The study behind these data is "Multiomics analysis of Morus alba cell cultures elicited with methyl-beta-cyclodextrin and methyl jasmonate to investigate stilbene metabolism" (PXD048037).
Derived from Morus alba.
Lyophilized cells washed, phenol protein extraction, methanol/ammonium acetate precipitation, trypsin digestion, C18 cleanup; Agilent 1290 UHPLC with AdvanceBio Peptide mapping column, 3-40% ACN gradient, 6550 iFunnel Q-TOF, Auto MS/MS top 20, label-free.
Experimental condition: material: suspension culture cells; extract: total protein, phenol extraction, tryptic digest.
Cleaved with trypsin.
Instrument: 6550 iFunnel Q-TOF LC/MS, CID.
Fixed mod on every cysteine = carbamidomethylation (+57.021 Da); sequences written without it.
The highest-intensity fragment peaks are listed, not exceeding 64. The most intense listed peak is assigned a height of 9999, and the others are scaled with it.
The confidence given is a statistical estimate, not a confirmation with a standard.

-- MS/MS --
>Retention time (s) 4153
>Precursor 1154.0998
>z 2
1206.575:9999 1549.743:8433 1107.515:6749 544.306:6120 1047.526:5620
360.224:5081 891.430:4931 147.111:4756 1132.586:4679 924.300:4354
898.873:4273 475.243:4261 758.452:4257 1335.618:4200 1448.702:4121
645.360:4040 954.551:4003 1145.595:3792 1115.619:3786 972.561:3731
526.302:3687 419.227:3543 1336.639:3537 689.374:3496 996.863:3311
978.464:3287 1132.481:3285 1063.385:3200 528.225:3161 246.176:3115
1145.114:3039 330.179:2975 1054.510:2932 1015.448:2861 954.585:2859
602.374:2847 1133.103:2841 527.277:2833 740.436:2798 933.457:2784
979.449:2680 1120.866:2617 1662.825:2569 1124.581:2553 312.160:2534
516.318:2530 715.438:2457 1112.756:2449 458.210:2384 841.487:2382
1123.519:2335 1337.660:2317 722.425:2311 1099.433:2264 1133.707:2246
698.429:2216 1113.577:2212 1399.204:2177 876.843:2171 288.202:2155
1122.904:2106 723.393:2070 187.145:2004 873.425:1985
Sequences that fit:
1. TLTGK[+43.0058]TITLEVESSDTIDNVK (confidence 0.90)
Chemical formula: C97H167N25O39; Calculated monoisotopic mass: 2306.1853 Da; Mass error: -0.1 ppm; Explained intensity: 49%; Backbone bonds with an ion: 14 of 20; Precursor neutral mass: 2306.185 Da
What each peak is:
- 147.111: y1
- 187.145: a2
- 246.176: y2
- 360.224: y3
- 475.243: y4
- 526.302: b5-H2O
- 527.277: b5-NH3
- 544.306: b5
- 645.360: b6
- 689.374: y6
- 740.436: b7-H2O
- 758.452: b7
- 841.487: b8-H2O
- 873.425: y8-H2O
- 891.430: y8
- 954.551: b9-H2O
- 972.561: b9
- 978.464: y9
- 1107.515: y10
- 1145.595: p-NH3^2+
- 1206.575: y11
- 1335.618: y12
- 1448.702: y13
- 1549.743: y14
- 1662.825: y15